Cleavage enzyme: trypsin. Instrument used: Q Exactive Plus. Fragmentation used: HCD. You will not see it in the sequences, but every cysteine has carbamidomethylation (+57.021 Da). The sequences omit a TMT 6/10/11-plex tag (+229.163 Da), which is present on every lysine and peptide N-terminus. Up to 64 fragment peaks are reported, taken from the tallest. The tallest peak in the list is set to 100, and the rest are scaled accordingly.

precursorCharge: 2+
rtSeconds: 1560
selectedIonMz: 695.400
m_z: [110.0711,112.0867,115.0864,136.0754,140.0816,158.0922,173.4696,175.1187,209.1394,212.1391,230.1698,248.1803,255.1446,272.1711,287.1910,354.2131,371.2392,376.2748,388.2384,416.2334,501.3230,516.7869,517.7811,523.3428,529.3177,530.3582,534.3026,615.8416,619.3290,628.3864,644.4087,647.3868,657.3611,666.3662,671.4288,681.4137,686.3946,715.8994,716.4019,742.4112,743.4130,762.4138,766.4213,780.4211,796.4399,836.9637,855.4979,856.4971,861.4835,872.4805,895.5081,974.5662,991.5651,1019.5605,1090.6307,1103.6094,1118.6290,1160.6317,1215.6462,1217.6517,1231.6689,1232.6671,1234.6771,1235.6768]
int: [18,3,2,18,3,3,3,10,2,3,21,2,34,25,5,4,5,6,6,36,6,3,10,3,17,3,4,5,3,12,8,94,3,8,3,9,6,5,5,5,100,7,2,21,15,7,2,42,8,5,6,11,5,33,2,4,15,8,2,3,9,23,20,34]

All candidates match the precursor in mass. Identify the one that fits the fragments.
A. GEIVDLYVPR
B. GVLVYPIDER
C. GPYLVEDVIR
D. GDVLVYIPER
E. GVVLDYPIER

Answer: A
Matched b and y ions per candidate: 17 for A, 3 for B, 3 for C, 3 for D and 3 for E.

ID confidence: confident
Assignments:
112.0867: R-17 immonium
136.0754: Y immonium
158.0922: y1-17
175.1187: y1
230.1698: intact tag
255.1446: y2-17
272.1711: y2
287.1910: b1
354.2131: y3-17
371.2392: y3
388.2384: a2
416.2334: b2
501.3230: a3
529.3177: b3
534.3026: y4
628.3864: b4
647.3868: y5
686.3946: precursor-18^2+
743.4130: b5
762.4138: y6
856.4971: b6
861.4835: y7
974.5662: y8
991.5651: a7
1019.5605: b7
1090.6307: a8
1103.6094: y9
1118.6290: b8